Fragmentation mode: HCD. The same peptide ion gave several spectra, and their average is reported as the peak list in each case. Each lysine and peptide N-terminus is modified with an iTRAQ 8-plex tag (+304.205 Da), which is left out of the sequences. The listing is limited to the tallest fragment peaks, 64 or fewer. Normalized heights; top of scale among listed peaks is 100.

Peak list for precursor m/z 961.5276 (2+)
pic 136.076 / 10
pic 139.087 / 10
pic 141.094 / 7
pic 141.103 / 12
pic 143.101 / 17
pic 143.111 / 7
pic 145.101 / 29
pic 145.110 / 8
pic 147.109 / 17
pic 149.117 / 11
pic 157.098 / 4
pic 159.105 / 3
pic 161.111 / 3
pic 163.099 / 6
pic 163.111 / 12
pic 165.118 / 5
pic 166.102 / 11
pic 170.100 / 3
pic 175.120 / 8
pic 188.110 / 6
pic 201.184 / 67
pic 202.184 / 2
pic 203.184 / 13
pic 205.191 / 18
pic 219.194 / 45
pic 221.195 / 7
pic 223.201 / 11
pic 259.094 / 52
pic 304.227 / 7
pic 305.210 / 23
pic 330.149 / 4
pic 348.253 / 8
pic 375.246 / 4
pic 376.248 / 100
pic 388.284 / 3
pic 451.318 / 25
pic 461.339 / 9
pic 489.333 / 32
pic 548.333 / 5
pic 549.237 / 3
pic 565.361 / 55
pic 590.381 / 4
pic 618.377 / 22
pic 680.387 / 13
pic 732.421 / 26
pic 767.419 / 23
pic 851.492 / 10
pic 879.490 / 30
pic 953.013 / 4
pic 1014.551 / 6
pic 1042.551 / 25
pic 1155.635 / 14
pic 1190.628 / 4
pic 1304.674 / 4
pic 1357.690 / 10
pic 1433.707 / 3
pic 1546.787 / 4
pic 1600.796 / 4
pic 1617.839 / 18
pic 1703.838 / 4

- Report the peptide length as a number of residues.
  Residues: 11.

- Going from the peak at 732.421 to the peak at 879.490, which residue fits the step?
  Subtraction gives 147.069, which matches the residue mass of phenylalanine (F) (147.068).

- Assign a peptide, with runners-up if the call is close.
  AIENFYISN[Deamidated]NK (confident, 99%)

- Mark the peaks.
    451.318 y1
  565.361 y2
  680.387 y3
  767.419 y4
  1190.628 y7
  1304.674 y8
  1433.707 y9
  1546.787 y10
  376.248 b1
  489.333 b2
  618.377 b3
  732.421 b4
  879.490 b5
  1042.551 b6
  1155.635 b7
  1357.690 b9
  548.333 y2-NH3
  348.253 a1
  461.339 a2
  590.381 a3
  851.492 a5
  1014.551 a6
  953.013 precursor-NH3^2
  136.076 imm(Y)
  305.210 cleaved tag

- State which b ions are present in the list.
  b1, b2, b3, b4, b5, b6, b7 and b9.

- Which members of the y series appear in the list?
  y1, y2, y3, y4, y7, y8, y9 and y10.

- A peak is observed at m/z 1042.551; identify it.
  That peak, m/z 1042.551, is b6: the first 6 residues (AIENFY), charge 1+.